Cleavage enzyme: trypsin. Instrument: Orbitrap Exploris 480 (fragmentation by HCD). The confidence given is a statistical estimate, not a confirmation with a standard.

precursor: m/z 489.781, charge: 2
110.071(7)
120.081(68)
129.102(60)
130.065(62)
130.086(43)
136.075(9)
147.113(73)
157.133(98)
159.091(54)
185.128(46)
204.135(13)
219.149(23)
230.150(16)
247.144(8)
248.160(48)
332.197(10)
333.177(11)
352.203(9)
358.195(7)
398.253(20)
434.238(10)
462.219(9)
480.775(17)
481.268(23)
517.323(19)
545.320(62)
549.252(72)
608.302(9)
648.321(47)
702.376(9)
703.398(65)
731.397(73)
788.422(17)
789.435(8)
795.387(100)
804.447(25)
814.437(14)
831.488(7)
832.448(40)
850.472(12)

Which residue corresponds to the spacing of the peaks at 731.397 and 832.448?
The gap amounts to 101.051; the matching residue is threonine (T) at residue mass 101.048.

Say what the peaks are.
* 147.11 = y1 +K
* 248.16 = y2 +T
* 434.24 = y3 +W
* 398.25 = b3 +RLQ
* 545.32 = b4 +F
* 731.40 = b5 +W
* 832.45 = b6 +T
* 129.10 = y1-H2O
* 130.09 = y1-NH3
* 230.15 = y2-H2O
* 804.45 = y6-H2O
* 814.44 = b6-H2O
* 517.32 = a4
* 480.78 = prec-H2O(2+)
* 481.27 = prec-NH3(2+)
* 120.08 = immonium F
* 159.09 = immonium W

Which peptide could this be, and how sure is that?
RLQFWTK (near certain, 98%)